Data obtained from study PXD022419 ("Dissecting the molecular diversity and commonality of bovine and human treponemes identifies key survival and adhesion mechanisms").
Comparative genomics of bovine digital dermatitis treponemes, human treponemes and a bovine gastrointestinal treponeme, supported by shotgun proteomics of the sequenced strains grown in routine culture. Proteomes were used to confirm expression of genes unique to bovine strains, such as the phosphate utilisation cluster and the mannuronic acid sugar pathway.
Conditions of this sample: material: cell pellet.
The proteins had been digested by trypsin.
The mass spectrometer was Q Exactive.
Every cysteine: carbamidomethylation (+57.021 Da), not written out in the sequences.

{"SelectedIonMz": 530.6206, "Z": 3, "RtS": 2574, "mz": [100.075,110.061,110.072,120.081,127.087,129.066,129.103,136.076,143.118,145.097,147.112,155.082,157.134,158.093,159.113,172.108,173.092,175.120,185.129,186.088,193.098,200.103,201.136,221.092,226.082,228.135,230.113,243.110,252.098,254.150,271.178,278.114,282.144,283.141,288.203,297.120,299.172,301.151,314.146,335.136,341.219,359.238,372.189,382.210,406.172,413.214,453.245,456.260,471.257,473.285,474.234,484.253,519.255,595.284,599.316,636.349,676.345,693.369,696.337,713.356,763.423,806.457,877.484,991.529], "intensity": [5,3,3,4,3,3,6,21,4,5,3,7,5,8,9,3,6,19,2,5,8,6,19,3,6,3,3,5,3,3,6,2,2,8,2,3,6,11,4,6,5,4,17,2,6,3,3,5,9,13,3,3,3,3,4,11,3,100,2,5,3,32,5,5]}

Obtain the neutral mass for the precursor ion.
M = (m/z − 1.00728) × 3 = 1588.840 Da.

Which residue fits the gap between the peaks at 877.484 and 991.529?
The gap comes to 114.045. The residue that fits is asparagine (N), residue mass 114.043.

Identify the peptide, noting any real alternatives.
ATQAVQNAIGYNALR [confident, 99%]

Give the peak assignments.
  693.369 y6
  806.457 y7
  136.076 immonium Y
  175.120 y1
  372.189 b4
  473.285 y4
  301.151 b3
  636.349 y5
  471.257 b5
  283.141 b3-H2O
  158.093 y1-NH3
  193.098 int(GY-CO)
  155.082 b2-H2O
  335.136 int(GYN)
  406.172 int(GYNA)
  271.178 y2-NH3
  299.172 int(QAV)
  200.103 int(QA)
  173.092 b2
  186.088 int(NA)
  456.260 y4-NH3
  145.097 a2
  243.110 int(QN)
  157.134 int(AI-CO)
  991.529 y9
  713.356 b7
  877.484 y8
  599.316 b6
  314.146 int(QNA)
  359.238 y3
  453.245 b5-H2O
  676.345 y6-NH3
  230.113 int(TQ)
  228.135 int(VQ)
  221.092 int(GY)
  172.108 int(QA-CO)
  413.214 int(AVQN)
  288.203 y2
  278.114 int(YN)
  696.337 b7-NH3
  185.129 int(AI)